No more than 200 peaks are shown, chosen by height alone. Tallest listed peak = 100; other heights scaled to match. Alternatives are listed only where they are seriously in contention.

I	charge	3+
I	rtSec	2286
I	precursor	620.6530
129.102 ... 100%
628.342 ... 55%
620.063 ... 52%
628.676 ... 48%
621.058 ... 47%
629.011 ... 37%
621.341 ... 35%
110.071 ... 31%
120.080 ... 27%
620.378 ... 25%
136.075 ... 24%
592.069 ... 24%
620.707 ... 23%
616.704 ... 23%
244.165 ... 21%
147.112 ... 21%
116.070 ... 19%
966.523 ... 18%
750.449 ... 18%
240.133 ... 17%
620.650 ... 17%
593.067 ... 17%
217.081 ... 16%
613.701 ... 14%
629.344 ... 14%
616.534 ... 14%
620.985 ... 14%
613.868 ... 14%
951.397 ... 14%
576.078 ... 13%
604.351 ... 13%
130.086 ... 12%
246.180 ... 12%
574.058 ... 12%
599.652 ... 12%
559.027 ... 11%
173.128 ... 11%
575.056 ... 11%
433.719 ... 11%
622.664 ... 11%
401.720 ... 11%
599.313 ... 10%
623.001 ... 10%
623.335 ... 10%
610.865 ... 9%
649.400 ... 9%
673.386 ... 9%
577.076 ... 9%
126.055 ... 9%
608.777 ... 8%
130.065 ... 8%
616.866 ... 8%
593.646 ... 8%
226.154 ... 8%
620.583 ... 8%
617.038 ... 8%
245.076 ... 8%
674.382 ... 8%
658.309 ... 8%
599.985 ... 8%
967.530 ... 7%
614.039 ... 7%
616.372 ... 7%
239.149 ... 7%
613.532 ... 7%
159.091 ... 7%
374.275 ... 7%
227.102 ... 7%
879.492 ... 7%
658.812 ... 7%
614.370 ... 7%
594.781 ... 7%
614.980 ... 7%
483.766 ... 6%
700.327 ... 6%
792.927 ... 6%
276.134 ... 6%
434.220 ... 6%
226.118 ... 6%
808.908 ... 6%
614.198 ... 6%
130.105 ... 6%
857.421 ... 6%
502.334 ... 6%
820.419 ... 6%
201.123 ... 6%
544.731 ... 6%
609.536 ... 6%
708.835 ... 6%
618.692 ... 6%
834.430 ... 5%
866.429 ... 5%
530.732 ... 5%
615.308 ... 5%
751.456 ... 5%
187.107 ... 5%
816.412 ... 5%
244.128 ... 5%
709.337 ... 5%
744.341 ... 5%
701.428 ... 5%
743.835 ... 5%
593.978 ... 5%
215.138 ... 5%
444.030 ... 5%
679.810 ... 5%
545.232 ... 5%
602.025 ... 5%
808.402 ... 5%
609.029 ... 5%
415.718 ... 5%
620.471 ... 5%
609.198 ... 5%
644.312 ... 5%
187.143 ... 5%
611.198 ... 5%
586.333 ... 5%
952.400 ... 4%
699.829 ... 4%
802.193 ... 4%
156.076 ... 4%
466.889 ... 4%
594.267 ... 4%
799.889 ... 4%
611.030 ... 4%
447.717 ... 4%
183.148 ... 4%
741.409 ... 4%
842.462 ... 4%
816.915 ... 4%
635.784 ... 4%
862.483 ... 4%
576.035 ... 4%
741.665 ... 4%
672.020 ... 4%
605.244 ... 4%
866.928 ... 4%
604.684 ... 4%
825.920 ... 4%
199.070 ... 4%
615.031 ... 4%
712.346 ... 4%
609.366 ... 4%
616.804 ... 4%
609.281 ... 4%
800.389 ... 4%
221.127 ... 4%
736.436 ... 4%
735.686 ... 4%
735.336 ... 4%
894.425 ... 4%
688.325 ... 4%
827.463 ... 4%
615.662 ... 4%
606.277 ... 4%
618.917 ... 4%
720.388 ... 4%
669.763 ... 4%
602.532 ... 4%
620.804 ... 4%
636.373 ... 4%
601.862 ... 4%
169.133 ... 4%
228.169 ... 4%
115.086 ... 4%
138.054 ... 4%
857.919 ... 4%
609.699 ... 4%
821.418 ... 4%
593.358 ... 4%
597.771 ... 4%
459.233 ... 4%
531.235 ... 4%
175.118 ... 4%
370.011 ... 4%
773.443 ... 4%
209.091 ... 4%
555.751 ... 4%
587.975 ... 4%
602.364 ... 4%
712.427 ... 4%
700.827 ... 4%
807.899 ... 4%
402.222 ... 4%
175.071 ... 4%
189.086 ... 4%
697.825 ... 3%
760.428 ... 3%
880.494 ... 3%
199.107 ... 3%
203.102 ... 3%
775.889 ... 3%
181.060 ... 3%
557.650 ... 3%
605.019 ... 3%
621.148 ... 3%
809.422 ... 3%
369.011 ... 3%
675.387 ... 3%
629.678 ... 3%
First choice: KM[Oxidation]REWFSETFQKVK - confident
Modified residues: oxidation on M2; Chemical formula: C85H130N22O23S; Calculated monoisotopic mass: 1858.9400 Da; Mass error: -1.5 ppm; Share of listed intensity explained: 21%; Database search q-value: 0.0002; Source protein: Apolipoprotein C-I (APOC1, P02654); Organism: Homo sapiens; Observed mass: 1858.937 Da; Order not shown by the fragments: R3-F6
Peak identities: 120.080 = imm(F); 129.102 = y1-H2O; 130.086 = y1-NH3; 130.105 = y1-H2O M+1; 147.112 = y1; 159.091 = imm(W); 228.169 = y2-H2O; 246.180 = y2; 276.134 = b2; 374.275 = y3; 447.717 = b6²⁺; 483.766 = y8²⁺; 502.334 = y4; 555.751 = b8²⁺; 606.277 = b9²⁺; 614.980 = p-NH3³⁺; 620.650 = p³⁺; 620.985 = p³⁺ M+1; 649.400 = y5; 679.810 = b10²⁺; 743.835 = b11²⁺; 744.341 = b11²⁺ M+1; 750.449 = y6; 751.456 = y6 M+1; 834.430 = y13-CH4SO²⁺; 857.421 = b13²⁺; 857.919 = b13²⁺ M+1; 866.429 = y13²⁺; 866.928 = y13²⁺ M+1; 879.492 = y7; 880.494 = y7 M+1; 894.425 = b6; 966.523 = y8; 967.530 = y8 M+1

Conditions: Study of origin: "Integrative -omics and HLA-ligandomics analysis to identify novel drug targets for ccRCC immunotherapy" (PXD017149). The sample was sourced from Homo sapiens. Sample conditions: material: tumor tissue; clinical group: clear cell renal cell carcinoma; extract: HLA class II peptides (Tü39 and L243 immunoprecipitation). Peptides analyzed as is, no protease digest. Mass spectrometer: LTQ Orbitrap. Fragmentation method: HCD.